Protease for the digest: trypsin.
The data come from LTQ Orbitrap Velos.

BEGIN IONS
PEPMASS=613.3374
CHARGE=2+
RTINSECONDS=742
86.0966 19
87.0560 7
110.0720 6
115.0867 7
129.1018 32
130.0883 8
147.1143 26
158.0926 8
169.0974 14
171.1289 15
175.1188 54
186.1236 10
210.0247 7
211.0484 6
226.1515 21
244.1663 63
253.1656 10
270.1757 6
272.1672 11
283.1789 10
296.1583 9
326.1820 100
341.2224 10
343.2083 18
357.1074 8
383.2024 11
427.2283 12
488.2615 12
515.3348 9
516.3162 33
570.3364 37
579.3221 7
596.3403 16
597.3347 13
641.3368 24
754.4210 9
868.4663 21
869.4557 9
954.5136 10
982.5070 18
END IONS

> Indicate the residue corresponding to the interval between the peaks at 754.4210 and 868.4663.
Between the peaks lies a gap of 114.0453, matching asparagine (N), for which the residue mass is 114.0429.

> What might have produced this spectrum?
IRQNEINNPK
Posterior probability: 99%

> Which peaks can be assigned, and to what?
86.0966 = immonium L/I; 87.0560 = immonium N; 129.1018 = y1-H2O+; 130.0883 = y1-NH3+; 147.1143 = y1+; 244.1663 = y2+; 253.1656 = b2-NH3+; 641.3368 = b5+; 754.4210 = b6+; 868.4663 = b7+; 954.5136 = a8+; 982.5070 = b8+

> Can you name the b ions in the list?
b5, b6, b7 and b8.

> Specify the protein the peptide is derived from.
Splicing factor 3A subunit 1 (Sf3a1, Q8K4Z5), residues 71 to 80.

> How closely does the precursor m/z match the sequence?
Calc. m/z 613.3360, error +2.3 ppm.